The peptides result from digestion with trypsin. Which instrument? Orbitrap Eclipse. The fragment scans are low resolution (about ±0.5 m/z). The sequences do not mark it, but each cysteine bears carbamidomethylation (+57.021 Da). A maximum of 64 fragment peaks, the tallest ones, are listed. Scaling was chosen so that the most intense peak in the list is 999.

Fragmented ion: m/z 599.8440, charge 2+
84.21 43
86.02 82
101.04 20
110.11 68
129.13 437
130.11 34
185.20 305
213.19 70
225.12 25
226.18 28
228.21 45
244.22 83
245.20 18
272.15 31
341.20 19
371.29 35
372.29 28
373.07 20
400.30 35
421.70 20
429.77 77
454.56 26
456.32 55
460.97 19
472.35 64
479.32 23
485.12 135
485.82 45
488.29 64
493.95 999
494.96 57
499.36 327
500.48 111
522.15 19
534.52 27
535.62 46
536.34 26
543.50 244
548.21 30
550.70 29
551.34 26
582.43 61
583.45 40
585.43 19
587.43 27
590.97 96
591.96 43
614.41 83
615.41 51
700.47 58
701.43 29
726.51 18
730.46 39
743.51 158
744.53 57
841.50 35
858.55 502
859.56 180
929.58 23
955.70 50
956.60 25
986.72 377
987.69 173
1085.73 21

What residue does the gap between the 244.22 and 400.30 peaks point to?
Gap 156.08: arginine (R), residue mass 156.10.

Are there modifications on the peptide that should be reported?
No, none to report.

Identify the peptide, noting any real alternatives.
LVKDEDVRPK
Conf.: 99%

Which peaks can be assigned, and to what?
129.13 y1-H2O, 185.20 a2, 213.19 b2, 226.18 y2-H2O, 244.22 y2, 400.30 y3, 429.77 y7++, 456.32 b4, 485.12 y8-H2O++, 493.95 y8++, 499.36 y4, 500.48 y4 isotope, 543.50 y9++, 585.43 b5, 590.97 prec-H2O++, 614.41 y5, 700.47 b6, 701.43 b6 isotope, 743.51 y6, 744.53 y6 isotope, 841.50 y7-NH3, 858.55 y7, 859.56 y7 isotope, 955.70 b8, 956.60 b8 isotope, 986.72 y8, 987.69 y8 isotope, 1085.73 y9

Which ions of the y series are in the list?
y2, y3, y4, y5, y6, y7, y8 and y9.